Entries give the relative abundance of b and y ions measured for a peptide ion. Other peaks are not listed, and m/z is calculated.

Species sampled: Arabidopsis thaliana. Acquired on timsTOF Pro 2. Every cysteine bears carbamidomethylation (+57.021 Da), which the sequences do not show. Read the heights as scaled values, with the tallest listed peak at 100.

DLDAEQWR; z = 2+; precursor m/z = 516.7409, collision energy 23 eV
(344.1452, 44.07) [b3]
(361.1983, 39.40) [y2]
(415.1823, 19.07) [b4]
(489.2568, 48.32) [y3]
(544.2249, 37.28) [b5]
(618.2994, 52.10) [y4]
(672.2835, 36.45) [b6]
(689.3365, 67.77) [y5]
(804.3635, 100.00) [y6]
(917.4476, 37.72) [y7]

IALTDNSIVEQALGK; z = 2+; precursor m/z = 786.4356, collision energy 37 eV
(317.2183, 100.00) [y3]
(399.2602, 27.05) [b4]
(514.2872, 35.23) [b5]
(516.3140, 74.22) [y5]
(628.3301, 28.30) [b6]
(645.3566, 84.28) [y6]
(715.3621, 16.36) [b7]
(744.4250, 55.96) [y7]
(828.4462, 50.29) [b8]
(857.5091, 33.33) [y8]
(927.5146, 58.50) [b9]
(944.5411, 45.29) [y9]
(1058.5841, 52.83) [y10]
(1173.6110, 42.14) [y11]
(1274.6587, 41.50) [y12]

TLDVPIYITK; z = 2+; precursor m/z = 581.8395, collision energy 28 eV
(215.1390, 45.34) [b2]
(248.1605, 45.75) [y2]
(330.1660, 48.17) [b3]
(429.2344, 44.53) [b4]
(524.3079, 55.47) [y4]
(734.4447, 100.00) [y6]
(802.4345, 38.45) [b7]
(833.5131, 23.07) [y7]
(948.5400, 31.57) [y8]

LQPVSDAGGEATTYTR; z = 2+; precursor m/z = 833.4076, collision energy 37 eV
(242.1499, 61.91) [b2]
(525.3031, 50.34) [b5]
(540.2776, 69.68) [y4]
(640.3301, 43.24) [b6]
(711.3672, 57.42) [b7]
(712.3624, 60.01) [y6]
(768.3887, 13.55) [b8]
(841.4050, 32.91) [y7]
(898.4265, 63.23) [y8]
(955.4479, 81.93) [y9]
(1026.4851, 62.60) [y10]
(1141.5120, 25.81) [y11]
(1228.5441, 77.44) [y12]
(1327.6124, 8.39) [y13]
(1424.6652, 100.00) [y14]

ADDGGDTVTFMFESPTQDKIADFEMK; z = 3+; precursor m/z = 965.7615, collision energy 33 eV
(278.1533, 42.29) [y2]
(359.1198, 41.94) [b4]
(416.1412, 69.19) [b5]
(531.1682, 26.88) [b6]
(548.7708, 17.92) [y9++]
(554.2643, 24.73) [y4]
(632.2158, 28.32) [b7]
(711.8503, 46.24) [y12++]
(731.2842, 61.28) [b8]
(819.8876, 32.98) [y14++]
(832.3319, 34.40) [b9]
(893.4218, 59.52) [y15++]
(958.9421, 43.02) [y16++]
(979.4003, 13.62) [b10]
(981.5074, 16.13) [y8]
(1032.4763, 34.77) [y17++]
(1083.0001, 100.00) [y18++]
(1096.5343, 26.51) [y9]
(1110.4408, 24.38) [b11]
(1132.5343, 27.59) [y19++]
(1183.0581, 22.94) [y20++]
(1240.5717, 38.35) [y21++]
(1269.0824, 35.13) [y22++]
(1355.1066, 44.80) [y24++]
(1386.5519, 15.77) [b13]